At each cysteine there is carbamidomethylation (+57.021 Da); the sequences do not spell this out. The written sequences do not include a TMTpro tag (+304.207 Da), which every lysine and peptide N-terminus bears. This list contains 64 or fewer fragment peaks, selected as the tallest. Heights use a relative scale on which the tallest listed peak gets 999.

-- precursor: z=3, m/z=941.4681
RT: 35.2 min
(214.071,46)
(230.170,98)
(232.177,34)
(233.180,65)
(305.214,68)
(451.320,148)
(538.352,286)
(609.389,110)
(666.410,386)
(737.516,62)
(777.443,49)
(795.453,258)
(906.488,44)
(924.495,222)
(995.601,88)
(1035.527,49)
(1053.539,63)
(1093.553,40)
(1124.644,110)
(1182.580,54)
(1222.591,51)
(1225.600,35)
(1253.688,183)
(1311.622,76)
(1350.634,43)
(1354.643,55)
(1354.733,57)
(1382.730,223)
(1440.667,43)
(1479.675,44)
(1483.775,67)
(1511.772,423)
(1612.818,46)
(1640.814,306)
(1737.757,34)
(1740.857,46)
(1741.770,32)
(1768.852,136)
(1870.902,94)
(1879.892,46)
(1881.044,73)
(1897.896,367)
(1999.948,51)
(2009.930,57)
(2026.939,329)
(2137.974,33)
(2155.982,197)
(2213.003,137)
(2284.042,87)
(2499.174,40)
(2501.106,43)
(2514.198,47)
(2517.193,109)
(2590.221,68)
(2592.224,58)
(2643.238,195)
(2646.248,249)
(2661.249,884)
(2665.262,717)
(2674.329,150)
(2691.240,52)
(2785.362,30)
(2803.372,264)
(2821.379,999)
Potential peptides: {"KEEEEEEEEEEEGASK": 0.99}
PTMs: only the fixed ones | Theoretical neutral mass: 2821.3811 Da | Bonds covered: 14 of 15 | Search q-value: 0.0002 | Source protein: Internexin neuronal intermediate filament protein, alpha (Ina, G3V8Q2) | Organism: Rattus norvegicus | Precursor neutral mass: 2821.382 Da
Ions assigned: 451.32 [y1], 538.35 [y2], 609.39 [y3], 666.41 [y4], 795.45 [y5], 924.50 [y6], 1053.54 [y7], 1182.58 [y8], 1311.62 [y9], 1440.67 [y10], 737.52 [b1], 995.60 [b3], 1124.64 [b4], 1253.69 [b5], 1382.73 [b6], 1511.77 [b7], 1640.81 [b8], 777.44 [y5-H2O], 906.49 [y6-H2O], 1035.53 [y7-H2O], 2009.93 [b11-H2O], 1354.73 [a6], 1483.78 [a7], 1612.82 [a8], 305.21 [tag ion]

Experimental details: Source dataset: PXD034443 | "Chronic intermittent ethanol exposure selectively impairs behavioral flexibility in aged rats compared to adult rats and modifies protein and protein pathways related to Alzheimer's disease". Material from Rattus norvegicus was analysed. Recorded for this sample: material: hippocampus; time: aged (70 weeks old at start); tmt mix: ethanol gavage and water gavage rats; fraction: 7. Proteins were proteolysed with trypsin. Instrument used: Q Exactive HF.